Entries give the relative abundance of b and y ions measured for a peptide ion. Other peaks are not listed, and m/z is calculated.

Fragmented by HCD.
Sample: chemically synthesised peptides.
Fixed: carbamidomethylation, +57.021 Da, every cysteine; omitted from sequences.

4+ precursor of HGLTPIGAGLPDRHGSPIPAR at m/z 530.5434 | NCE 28
#1 175.119: 2 (y1)
#2 195.088: 2 (b2)
#3 253.640: 6 (b5^2)
#4 277.176: 3 (y5^2)
#5 308.172: 1 (b3)
#6 310.182: 2 (b6^2)
#7 338.692: 6 (b7^2)
#8 343.209: 7 (y3)
#9 374.211: 8 (b8^2)
#10 401.551: 9 (y11^3)
#11 402.722: 9 (b9^2)
#12 409.219: 20 (b4)
#13 439.246: 1 (y12^3)
#14 458.253: 2 (y13^3)
#15 481.932: 4 (y14^3)
#16 495.783: 5 (y9^2)
#17 500.939: 7 (y15^3)
#18 506.272: 2 (b5)
#19 522.943: 4 (b16^3)
#20 553.346: 7 (y5)
#21 570.985: 3 (y17^3)
#22 601.823: 100 (y11^2)
#23 619.356: 7 (b6)
#24 658.365: 6 (y12^2)
#25 676.378: 13 (b7)
#26 686.876: 28 (y13^2)
#27 722.394: 7 (y14^2)
#28 747.415: 2 (b8)
#29 750.905: 47 (y15^2)
#30 783.910: 2 (b16^2)
#31 804.436: 21 (b9)
#32 807.447: 2 (y16^2)
#33 834.458: 1 (y8)
#34 917.520: 2 (b10)

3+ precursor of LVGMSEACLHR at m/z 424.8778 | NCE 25
#1 175.119: 7 (y1)
#2 213.160: 18 (b2)
#3 270.181: 3 (b3)
#4 312.178: 9 (y2)
#5 328.668: 3 (y5^2)
#6 393.190: 3 (y6^2)
#7 436.706: 30 (y7^2)
#8 502.226: 7 (y8^2)
#9 530.737: 100 (y9^2)
#10 580.271: 21 (y10^2)
#11 585.293: 14 (y4)
#12 656.330: 19 (y5)
#13 785.372: 9 (y6)
#14 872.404: 26 (y7)

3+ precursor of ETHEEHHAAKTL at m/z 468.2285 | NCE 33
#1 132.102: 67 (y1)
#2 233.150: 64 (y2)
#3 320.692: 100 (y6^2)
#4 361.245: 17 (y3)
#5 368.156: 93 (b3)
#6 432.282: 19 (y4)
#7 450.683: 75 (b7^2)
#8 486.202: 53 (b8^2)
#9 497.199: 63 (b4)
#10 503.319: 34 (y5)
#11 521.720: 46 (b9^2)
#12 585.768: 21 (b10^2)
#13 586.794: 25 (y10^2)
#14 626.242: 97 (b5)
#15 636.292: 17 (b11^2)
#16 640.378: 26 (y6)
#17 763.301: 76 (b6)
#18 971.397: 17 (b8)

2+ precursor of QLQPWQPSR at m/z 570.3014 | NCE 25
#1 242.150: 14 (b2)
#2 359.204: 32 (y3)
#3 370.208: 20 (b3)
#4 385.701: 28 (y6^2)
#5 449.730: 5 (y7^2)
#6 487.262: 8 (y4)
#7 653.341: 1 (b5)
#8 673.342: 4 (y5)
#9 770.394: 100 (y6)
#10 781.399: 2 (b6)
#11 898.453: 25 (y7)